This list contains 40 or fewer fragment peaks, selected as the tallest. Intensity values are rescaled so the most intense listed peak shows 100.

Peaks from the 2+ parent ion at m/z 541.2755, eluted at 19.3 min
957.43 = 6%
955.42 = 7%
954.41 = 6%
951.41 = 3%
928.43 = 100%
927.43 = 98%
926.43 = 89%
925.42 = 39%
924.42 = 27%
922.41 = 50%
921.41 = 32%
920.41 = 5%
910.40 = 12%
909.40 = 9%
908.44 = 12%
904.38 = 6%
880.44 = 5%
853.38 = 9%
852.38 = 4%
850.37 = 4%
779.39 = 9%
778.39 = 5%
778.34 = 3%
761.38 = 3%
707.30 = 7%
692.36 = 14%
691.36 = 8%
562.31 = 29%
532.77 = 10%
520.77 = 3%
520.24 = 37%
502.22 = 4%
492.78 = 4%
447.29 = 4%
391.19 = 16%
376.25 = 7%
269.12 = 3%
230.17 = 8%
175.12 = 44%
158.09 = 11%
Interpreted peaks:
- y1-17, 158.09
- y1, 175.12
- b1, 376.25
- y3, 391.19
- b2, 447.29
- y4-18, 502.22
- y4, 520.24
- b3, 562.31
- b4, 691.36
- b5, 778.39
Match: [TMTpro]-AADESER 0.99
Chemical formula: C37[13C]7H73N11[15N]2O18
Precursor error: -0.7 ppm
Explained intensity: 22%
Bond coverage: 6 of 6
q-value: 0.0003
Stretches of unproven order: none

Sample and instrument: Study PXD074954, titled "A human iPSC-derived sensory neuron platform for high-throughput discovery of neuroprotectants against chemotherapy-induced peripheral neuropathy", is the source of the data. Sampled organism(s): Homo sapiens. Experimental condition: run type: fraction series; extract: Fe-NTA phosphopeptide enrichment; fraction: 7. Proteins were proteolysed with trypsin. Recorded with HCD fragmentation (instrument: Orbitrap Ascend).